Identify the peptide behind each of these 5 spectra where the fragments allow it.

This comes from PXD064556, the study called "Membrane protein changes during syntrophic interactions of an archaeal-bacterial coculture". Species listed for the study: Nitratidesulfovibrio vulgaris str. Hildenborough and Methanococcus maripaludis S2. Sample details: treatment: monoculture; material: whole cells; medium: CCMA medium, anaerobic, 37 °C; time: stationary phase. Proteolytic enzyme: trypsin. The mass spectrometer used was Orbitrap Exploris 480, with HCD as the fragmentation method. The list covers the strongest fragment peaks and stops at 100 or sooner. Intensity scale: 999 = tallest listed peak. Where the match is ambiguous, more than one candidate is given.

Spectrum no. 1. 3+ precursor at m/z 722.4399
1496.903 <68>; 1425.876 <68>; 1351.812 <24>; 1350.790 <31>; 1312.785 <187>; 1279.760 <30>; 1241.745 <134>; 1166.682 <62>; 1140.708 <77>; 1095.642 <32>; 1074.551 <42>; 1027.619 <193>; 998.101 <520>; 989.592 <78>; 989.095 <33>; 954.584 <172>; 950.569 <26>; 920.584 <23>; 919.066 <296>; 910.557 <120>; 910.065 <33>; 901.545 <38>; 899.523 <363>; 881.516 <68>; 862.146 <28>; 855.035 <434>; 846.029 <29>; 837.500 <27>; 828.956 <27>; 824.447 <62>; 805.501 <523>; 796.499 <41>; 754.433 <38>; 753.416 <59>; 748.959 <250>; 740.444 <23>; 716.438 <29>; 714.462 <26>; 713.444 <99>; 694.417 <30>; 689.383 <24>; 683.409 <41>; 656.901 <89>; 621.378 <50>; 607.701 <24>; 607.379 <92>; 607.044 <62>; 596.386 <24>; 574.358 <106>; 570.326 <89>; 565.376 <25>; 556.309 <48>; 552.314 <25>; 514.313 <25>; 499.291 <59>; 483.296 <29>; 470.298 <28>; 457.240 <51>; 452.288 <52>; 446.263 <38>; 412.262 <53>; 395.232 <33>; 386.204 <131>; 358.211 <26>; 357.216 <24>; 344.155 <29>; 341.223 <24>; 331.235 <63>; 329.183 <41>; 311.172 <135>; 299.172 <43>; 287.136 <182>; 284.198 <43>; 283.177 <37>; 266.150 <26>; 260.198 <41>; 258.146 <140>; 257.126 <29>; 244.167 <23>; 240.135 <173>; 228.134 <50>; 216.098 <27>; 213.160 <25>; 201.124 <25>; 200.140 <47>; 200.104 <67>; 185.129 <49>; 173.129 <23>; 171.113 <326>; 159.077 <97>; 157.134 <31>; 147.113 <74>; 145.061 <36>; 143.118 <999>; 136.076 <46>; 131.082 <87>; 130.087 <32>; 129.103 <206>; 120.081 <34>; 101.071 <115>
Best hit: GISAQVIAIATIKPIDKDAIK
Confidence in the match: 0.99
Other possibilities: none
Peaks accounted for: 101.071 [immonium Q]; 129.103 [y1-H2O]; 130.087 [y1-NH3]; 131.082 [internal-SA-CO]; 143.118 [a2]; 147.113 [y1]; 157.134 [internal-IA-CO]; 159.077 [internal-SA]; 171.113 [b2]; 173.129 [internal-IS-CO]; 185.129 [internal-IA]; 200.104 [internal-AQ]; 200.140 [internal-QV-CO]; 201.124 [internal-IS]; 213.160 [internal-VI]; 228.134 [internal-QV]; 240.135 [b3-H2O]; 258.146 [b3]; 260.198 [y2]; 284.198 [internal-VIA]; 287.136 [internal-SAQ]; 299.172 [internal-AQV]; 311.172 [b4-H2O]; 329.183 [b4]; 331.235 [y3]; 357.216 [internal-IDK]; 386.204 [internal-SAQV]; 446.263 [y4]; 457.240 [b5]; 514.313 [y9++]; 556.309 [b6]; 574.358 [y5]; 621.378 [y11++]; 656.901 [y12++]; 689.383 [y6]; 713.444 [y13++]; 716.438 [parent-H2O+++]; 748.959 [y14++]; 796.499 [y15-H2O++]; 805.501 [y15++]; 846.029 [y16-H2O++]; 855.035 [y16++]; 881.516 [y8-H2O]; 899.523 [y8]; 910.065 [y17-H2O++]; 910.557 [y17-NH3++]; 919.066 [y17++]; 954.584 [y18++]; 989.095 [y19-H2O++]; 989.592 [y19-NH3++]; 998.101 [y19++]; 1027.619 [y9]; 1140.708 [y10]; 1241.745 [y11]; 1312.785 [y12]; 1425.876 [y13]; 1496.903 [y14]

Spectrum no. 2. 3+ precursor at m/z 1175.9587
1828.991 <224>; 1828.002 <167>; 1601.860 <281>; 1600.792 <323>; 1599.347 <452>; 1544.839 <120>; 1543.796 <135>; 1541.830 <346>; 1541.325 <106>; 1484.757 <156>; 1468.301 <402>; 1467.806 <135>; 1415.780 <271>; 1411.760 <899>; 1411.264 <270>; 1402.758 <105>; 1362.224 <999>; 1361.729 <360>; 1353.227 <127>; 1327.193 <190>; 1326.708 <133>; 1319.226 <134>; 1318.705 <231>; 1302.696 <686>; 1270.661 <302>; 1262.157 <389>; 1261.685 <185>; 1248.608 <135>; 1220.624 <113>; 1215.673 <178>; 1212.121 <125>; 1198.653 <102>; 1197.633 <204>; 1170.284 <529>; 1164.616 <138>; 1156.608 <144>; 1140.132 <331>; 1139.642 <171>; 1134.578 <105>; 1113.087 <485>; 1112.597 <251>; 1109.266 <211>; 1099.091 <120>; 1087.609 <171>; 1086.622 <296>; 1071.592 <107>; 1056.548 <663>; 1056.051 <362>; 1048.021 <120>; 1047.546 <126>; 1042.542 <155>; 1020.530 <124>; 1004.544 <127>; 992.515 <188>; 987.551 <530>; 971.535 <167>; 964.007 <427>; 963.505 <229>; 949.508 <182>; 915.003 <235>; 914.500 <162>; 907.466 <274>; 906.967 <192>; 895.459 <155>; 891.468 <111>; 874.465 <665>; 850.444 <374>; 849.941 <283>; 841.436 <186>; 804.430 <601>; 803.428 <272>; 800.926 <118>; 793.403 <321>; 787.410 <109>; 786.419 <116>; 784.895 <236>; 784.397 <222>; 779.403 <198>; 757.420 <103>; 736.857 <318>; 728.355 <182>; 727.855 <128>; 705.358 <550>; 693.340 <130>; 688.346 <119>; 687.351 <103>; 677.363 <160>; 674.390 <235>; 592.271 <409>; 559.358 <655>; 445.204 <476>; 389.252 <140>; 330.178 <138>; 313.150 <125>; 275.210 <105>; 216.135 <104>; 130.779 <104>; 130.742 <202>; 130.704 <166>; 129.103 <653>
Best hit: NSKDFIVSIEDHSIIGGLGGAISEVIAEDGLNKK
Confidence in the match: 0.99
Other possibilities: none
Peaks accounted for: 129.103 [y1-H2O]; 216.135 [internal-SK]; 275.210 [y2]; 313.150 [b3-NH3]; 330.178 [b3]; 389.252 [y3]; 445.204 [b4]; 559.358 [y5]; 592.271 [b5]; 674.390 [y6]; 677.363 [a6]; 687.351 [b6-H2O]; 693.340 [b12++]; 705.358 [b6]; 727.855 [b13-H2O++]; 728.355 [b13-NH3++]; 736.857 [b13++]; 784.397 [b14-H2O++]; 784.895 [b14-NH3++]; 786.419 [b7-H2O]; 787.410 [b7-NH3]; 793.403 [b14++]; 800.926 [y16++]; 803.428 [y7]; 804.430 [b7]; 841.436 [b15-NH3++]; 849.941 [b15++]; 850.444 [b15++ isotope]; 874.465 [y8]; 891.468 [b8]; 906.967 [b17++]; 907.466 [b17++ isotope]; 914.500 [y19++]; 915.003 [y19++ isotope]; 963.505 [b18++]; 964.007 [b18++ isotope]; 987.551 [y9]; 1004.544 [b9]; 1020.530 [b20++]; 1047.546 [b21-NH3++]; 1056.051 [b21++]; 1056.548 [b21++ isotope]; 1086.622 [y10]; 1112.597 [b22++]; 1139.642 [y23++]; 1170.284 [parent-NH3+++]; 1197.633 [y11-H2O]; 1198.653 [y11-NH3]; 1212.121 [b24-NH3++]; 1215.673 [y11]; 1220.624 [b24++]; 1248.608 [b11]; 1302.696 [y12]; 1326.708 [b26++]; 1353.227 [b27-H2O++]; 1361.729 [y27++]; 1362.224 [b27++]; 1402.758 [y28-NH3++]; 1411.264 [y28++]; 1415.780 [y13]; 1467.806 [y29++]; 1468.301 [y29++ isotope]; 1541.325 [y30++]; 1541.830 [y30++ isotope]; 1828.002 [y19]; 1828.991 [y19 isotope]

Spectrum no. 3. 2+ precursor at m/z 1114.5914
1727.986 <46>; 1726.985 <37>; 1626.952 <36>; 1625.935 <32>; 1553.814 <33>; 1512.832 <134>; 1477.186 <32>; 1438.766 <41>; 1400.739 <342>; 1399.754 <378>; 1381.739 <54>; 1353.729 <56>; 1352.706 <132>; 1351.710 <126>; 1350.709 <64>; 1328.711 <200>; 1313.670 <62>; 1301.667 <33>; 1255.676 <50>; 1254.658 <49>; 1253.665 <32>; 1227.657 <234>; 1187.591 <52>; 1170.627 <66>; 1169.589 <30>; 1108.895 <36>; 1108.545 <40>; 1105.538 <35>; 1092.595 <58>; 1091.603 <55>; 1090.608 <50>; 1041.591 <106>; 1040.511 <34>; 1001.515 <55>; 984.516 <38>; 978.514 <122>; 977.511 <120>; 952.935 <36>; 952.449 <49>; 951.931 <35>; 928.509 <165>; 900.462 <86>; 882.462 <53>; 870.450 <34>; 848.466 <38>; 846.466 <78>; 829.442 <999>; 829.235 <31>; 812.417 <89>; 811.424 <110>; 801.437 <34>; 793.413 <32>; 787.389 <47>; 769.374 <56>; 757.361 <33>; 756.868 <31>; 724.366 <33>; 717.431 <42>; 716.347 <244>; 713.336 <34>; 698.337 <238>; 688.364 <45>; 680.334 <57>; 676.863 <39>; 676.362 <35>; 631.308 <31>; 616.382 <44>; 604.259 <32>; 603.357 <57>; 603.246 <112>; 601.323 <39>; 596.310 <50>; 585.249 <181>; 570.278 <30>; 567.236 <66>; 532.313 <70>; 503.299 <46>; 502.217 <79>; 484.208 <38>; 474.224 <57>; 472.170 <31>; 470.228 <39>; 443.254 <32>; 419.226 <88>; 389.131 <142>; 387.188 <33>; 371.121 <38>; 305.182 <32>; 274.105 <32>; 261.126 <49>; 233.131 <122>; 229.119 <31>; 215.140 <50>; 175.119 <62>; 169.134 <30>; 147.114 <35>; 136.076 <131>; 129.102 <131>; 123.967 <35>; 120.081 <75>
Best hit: DGTDITLIATGELVPEALNASK
Confidence in the match: 0.99
Other possibilities: none
Peaks accounted for: 129.102 [y1-H2O]; 147.114 [y1]; 215.140 [internal-IT]; 229.119 [internal-DI]; 274.105 [b3]; 305.182 [y3]; 371.121 [b4-H2O]; 387.188 [internal-GTDI]; 389.131 [b4]; 419.226 [y4]; 443.254 [internal-DITL]; 474.224 [a5]; 484.208 [b5-H2O]; 502.217 [b5]; 532.313 [y5]; 585.249 [b6-H2O]; 596.310 [internal-PEALNA]; 603.357 [y6]; 698.337 [b7-H2O]; 716.347 [b7]; 801.437 [a8]; 811.424 [b8-H2O]; 812.417 [y8-NH3]; 829.442 [b8]; 882.462 [b9-H2O]; 900.462 [b9]; 928.509 [y9]; 1001.515 [b10]; 1040.511 [b11-H2O]; 1041.591 [y10]; 1169.589 [b12-H2O]; 1170.627 [y11]; 1187.591 [b12]; 1227.657 [y12]; 1328.711 [y13]; 1381.739 [b14-H2O]; 1399.754 [b14]; 1512.832 [y15]; 1625.935 [y16]; 1726.985 [y17]; 1727.986 [y17 isotope]
Likely also present: M(+15.99)IKDERWEGVYSFEDSPYLMETLTNLR, charge 3, m/z 1113.53; its peaks: 175.119 [y1]; 261.126 [b2]; 503.299 [y4]; 616.382 [y5]; 717.431 [y6]; 846.466 [y7]; 977.511 [y8]; 1253.665 [y10]; 1350.709 [y11]

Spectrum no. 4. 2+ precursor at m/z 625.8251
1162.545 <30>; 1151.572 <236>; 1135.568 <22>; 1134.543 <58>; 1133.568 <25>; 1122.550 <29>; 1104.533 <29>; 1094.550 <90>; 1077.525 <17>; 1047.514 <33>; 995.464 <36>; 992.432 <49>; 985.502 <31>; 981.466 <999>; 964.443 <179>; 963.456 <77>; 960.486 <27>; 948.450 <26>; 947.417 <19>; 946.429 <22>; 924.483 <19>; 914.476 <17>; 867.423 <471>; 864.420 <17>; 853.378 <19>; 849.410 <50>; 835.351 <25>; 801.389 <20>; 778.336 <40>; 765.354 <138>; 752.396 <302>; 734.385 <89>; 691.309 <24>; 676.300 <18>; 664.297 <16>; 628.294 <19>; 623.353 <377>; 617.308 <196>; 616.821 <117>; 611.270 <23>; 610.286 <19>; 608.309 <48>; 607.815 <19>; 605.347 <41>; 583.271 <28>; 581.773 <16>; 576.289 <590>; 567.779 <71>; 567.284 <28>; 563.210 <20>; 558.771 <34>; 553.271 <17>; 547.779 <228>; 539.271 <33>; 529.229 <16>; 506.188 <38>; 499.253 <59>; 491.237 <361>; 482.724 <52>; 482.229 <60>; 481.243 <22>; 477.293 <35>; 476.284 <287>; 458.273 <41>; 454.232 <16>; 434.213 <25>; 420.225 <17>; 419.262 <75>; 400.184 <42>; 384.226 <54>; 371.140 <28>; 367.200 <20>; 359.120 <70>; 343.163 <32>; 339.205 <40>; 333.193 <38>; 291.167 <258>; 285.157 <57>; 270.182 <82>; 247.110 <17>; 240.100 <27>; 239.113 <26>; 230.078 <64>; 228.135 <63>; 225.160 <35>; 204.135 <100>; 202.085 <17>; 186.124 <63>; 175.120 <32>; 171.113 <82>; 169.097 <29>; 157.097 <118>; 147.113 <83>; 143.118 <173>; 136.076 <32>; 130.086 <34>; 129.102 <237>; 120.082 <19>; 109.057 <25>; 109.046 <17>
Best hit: VGINDEFGKSGK
Confidence in the match: 0.99
Other possibilities: none
Peaks accounted for: 120.082 [immonium F]; 129.102 [a2]; 130.086 [y1-NH3]; 143.118 [internal-GI-CO]; 147.113 [y1]; 157.097 [b2]; 171.113 [internal-GI]; 186.124 [y2-H2O]; 204.135 [y2]; 228.135 [internal-IN]; 230.078 [internal-ND]; 270.182 [b3]; 285.157 [internal-GIN]; 291.167 [y3]; 333.193 [internal-FGK]; 343.163 [internal-IND]; 359.120 [internal-NDE]; 367.200 [b4-NH3]; 384.226 [b4]; 400.184 [internal-GIND]; 419.262 [y4]; 420.225 [internal-FGKS]; 434.213 [y8++]; 458.273 [y5-H2O]; 476.284 [y5]; 481.243 [b5-H2O]; 482.229 [b5-NH3]; 482.724 [y9-NH3++]; 491.237 [y9++]; 499.253 [b5]; 506.188 [internal-NDEF]; 539.271 [y10-NH3++]; 547.779 [y10++]; 567.284 [y11-H2O++]; 567.779 [y11-NH3++]; 576.289 [y11++]; 605.347 [y6-H2O]; 610.286 [b6-H2O]; 611.270 [b6-NH3]; 616.821 [parent-H2O++]; 617.308 [parent-NH3++]; 623.353 [y6]; 628.294 [b6]; 734.385 [y7-H2O]; 752.396 [y7]; 849.410 [y8-H2O]; 867.423 [y8]; 960.486 [b9]; 963.456 [y9-H2O]; 964.443 [y9-NH3]; 981.466 [y9]; 1047.514 [b10]; 1077.525 [y10-NH3]; 1094.550 [y10]; 1104.533 [b11]; 1133.568 [y11-H2O]; 1134.543 [y11-NH3]; 1151.572 [y11]

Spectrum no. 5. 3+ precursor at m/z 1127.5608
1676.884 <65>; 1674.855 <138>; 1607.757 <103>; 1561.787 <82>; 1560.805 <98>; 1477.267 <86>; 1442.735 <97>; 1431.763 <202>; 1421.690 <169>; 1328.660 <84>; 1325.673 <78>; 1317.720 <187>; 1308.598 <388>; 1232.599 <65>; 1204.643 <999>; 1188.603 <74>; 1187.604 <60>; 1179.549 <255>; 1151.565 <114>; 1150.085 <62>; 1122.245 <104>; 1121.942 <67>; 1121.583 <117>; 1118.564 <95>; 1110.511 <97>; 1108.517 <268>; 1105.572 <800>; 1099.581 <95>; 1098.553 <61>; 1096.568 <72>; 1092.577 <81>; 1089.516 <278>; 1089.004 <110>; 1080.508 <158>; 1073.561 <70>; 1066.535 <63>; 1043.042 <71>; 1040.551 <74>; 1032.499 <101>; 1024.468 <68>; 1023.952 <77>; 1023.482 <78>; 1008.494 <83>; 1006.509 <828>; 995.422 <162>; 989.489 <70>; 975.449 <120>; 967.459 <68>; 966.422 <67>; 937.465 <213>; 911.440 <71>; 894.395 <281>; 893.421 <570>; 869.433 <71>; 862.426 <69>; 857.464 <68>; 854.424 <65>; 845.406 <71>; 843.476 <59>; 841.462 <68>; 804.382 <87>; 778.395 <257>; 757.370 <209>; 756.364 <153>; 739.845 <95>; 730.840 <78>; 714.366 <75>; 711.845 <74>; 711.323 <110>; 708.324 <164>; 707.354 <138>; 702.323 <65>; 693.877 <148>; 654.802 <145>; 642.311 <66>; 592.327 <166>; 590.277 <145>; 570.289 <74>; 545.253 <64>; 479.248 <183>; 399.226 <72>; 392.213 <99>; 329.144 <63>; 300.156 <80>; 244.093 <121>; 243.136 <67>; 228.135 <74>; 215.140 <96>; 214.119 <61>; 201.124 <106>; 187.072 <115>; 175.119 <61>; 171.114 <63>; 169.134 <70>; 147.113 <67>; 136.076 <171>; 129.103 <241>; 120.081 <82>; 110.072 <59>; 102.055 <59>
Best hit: GMREAYGETLAELGEVNENIVVLDADLSGSTK
Confidence in the match: 0.50
Other possibilities: GMREAYGETLAEIGEVNENIVVLDADLSGSTK (0.50)
Peaks accounted for under the best match: 102.055 [immonium E]; 129.103 [y1-H2O]; 136.076 [immonium Y]; 147.113 [y1]; 171.114 [internal-LG]; 187.072 [internal-GE]; 201.124 [internal-LS]; 214.119 [internal-VN]; 215.140 [internal-TL]; 228.135 [internal-NI]; 243.136 [internal-EL]; 244.093 [internal-NE]; 300.156 [internal-ELG]; 392.213 [y4]; 399.226 [internal-LGEV]; 479.248 [y5]; 545.253 [b5]; 590.277 [b11++]; 592.327 [y6]; 654.802 [b12++]; 702.323 [b13-H2O++]; 707.354 [y7]; 708.324 [b6]; 730.840 [b14-H2O++]; 739.845 [b14++]; 778.395 [y8]; 804.382 [b15++]; 845.406 [b16-NH3++]; 893.421 [y9]; 894.395 [b8]; 975.449 [b18++]; 989.489 [y10-NH3]; 995.422 [b9]; 1006.509 [y10]; 1023.482 [b19-H2O++]; 1023.952 [b19-NH3++]; 1080.508 [b20-NH3++]; 1089.004 [b20++]; 1105.572 [y11]; 1108.517 [b10]; 1179.549 [b11]; 1187.604 [y12-NH3]; 1188.603 [y12-NH3 isotope]; 1204.643 [y12]; 1308.598 [b12]; 1317.720 [y13]; 1328.660 [b25-H2O++]; 1421.690 [b13]; 1431.763 [y14]; 1560.805 [y15]; 1607.757 [b15]; 1674.855 [y16]